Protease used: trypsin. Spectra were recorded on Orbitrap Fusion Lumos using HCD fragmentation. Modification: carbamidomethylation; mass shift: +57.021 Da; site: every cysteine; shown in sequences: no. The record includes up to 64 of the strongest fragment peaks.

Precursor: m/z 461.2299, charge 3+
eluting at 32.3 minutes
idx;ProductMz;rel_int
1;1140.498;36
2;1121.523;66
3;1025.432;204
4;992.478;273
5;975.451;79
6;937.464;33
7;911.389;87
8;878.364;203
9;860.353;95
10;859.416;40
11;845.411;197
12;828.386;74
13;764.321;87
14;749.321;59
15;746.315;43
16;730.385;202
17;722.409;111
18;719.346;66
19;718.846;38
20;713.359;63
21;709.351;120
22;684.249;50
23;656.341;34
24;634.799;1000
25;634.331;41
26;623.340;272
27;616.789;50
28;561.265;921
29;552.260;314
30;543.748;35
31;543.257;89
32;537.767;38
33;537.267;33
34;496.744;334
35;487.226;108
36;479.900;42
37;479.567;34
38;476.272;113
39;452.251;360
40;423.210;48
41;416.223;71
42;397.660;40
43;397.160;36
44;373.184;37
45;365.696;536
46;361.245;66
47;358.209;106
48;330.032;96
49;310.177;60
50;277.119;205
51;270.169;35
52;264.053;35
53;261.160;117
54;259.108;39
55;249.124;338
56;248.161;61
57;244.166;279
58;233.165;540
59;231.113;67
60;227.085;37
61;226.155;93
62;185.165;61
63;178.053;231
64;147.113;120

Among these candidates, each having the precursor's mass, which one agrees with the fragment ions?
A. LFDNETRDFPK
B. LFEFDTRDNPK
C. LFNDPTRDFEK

B

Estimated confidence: 0.99
Ion assignments: 147.11 (y1+); 226.16 (y2-H2O+); 233.17 (a2+); 244.17 (y2+); 249.12 (internal FE-CO); 259.11 (internal FE-H2O); 261.16 (b2+); 277.12 (internal FE); 358.21 (y3+); 365.70 (y6++); 373.18 (internal DTR); 423.21 (y7++); 487.23 (internal TRDN); 496.74 (y8++); 537.27 (b4+); 552.26 (y9-H2O++); 561.27 (y9++); 634.80 (y10++); 713.36 (y6-NH3+); 730.39 (y6+); 828.39 (y7-NH3+); 845.41 (y7+); 975.45 (y8-NH3+); 992.48 (y8+); 1121.52 (y9+)